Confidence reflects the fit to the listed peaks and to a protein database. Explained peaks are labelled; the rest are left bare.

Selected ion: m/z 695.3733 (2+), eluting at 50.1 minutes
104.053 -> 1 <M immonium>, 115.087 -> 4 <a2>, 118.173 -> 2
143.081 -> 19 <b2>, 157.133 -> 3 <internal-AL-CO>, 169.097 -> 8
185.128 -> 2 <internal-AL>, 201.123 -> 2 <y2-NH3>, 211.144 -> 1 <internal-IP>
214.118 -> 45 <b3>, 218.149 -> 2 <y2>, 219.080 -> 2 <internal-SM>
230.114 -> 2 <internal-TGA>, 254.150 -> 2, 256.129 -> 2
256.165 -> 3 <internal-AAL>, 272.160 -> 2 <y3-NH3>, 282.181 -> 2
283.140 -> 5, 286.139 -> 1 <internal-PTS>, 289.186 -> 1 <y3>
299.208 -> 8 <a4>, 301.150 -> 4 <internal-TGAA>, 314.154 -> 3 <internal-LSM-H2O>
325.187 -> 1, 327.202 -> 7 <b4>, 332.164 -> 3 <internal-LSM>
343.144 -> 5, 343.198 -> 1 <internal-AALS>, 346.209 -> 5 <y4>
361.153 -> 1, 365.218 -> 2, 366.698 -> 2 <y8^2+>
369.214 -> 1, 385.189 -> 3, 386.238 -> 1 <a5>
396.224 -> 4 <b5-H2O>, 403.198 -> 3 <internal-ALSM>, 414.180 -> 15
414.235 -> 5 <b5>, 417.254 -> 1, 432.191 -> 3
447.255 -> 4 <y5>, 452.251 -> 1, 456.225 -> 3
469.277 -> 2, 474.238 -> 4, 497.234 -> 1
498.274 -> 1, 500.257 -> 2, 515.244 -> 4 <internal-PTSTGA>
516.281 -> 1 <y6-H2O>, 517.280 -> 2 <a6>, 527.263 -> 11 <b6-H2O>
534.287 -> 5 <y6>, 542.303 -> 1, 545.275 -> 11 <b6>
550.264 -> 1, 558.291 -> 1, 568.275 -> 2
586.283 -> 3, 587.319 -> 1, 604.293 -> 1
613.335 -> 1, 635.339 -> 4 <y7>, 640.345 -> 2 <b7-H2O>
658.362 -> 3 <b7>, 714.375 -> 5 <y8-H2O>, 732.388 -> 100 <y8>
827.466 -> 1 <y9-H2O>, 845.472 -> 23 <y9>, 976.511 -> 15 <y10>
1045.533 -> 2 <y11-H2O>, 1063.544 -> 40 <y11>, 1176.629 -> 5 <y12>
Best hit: AAALSMIPTSTGAAK (secure)
PTMs: none; Formula: C59H104N16O20S; Theoretical neutral mass: 1388.7334 Da; Precursor mass error: -0.9 ppm; Share of listed intensity explained: 82%; Cleavages seen: 12 of 14; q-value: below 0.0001; Residues whose order the peaks leave open: A14-K15

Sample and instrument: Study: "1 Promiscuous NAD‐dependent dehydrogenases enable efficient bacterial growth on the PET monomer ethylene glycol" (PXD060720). The sample analysed here came from Paracoccus denitrificans SD1. Experimental condition: material: cells. Digestion was done with trypsin. Note that the data were acquired on Orbitrap Exploris 480 with HCD fragmentation.